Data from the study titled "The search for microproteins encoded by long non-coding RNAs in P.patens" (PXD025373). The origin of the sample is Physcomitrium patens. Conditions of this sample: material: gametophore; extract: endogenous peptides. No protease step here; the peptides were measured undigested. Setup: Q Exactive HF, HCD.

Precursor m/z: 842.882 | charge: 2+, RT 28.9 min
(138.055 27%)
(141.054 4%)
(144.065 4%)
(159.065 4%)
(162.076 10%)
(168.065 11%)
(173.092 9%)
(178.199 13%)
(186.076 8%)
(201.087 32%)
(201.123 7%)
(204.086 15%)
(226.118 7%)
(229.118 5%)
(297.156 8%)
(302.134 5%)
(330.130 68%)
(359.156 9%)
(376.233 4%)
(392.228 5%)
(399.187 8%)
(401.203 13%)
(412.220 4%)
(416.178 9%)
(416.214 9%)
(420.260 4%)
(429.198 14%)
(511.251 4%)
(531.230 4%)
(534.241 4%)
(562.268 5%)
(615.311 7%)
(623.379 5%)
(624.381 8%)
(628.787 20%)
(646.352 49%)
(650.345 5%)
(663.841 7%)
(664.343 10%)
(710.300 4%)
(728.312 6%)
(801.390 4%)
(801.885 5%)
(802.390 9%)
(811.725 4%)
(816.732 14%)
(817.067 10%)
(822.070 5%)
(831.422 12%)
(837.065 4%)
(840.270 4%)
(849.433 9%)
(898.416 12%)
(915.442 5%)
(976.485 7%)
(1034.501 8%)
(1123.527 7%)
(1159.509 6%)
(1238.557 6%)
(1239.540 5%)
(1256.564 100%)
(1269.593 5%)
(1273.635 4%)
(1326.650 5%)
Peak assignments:
  359.156 y3
  416.178 y4
  915.442 y8
  1159.509 y10
  1256.564 y11
  628.787 y11++
  201.087 b2
  330.130 b3
  429.198 b4
  1269.593 b11
  511.251 y5-H2O
  898.416 y8-NH3
  1238.557 y11-H2O
  1239.540 y11-NH3
  173.092 a2
  302.134 a3
  401.203 a4
  201.123 internal-EV-CO
  226.118 internal-PQ
  229.118 internal-EV
  728.312 internal-PDEEKE
Possible peptides:
#1 AEEVPDEEKELGPQD	firm
Modified residues: none
Elemental formula: C70H109N17O31
Calculated monoisotopic mass: 1683.7475 Da
Explained intensity: 49%
Cleavages seen: 7 of 14
Precursor neutral mass: 1683.749 Da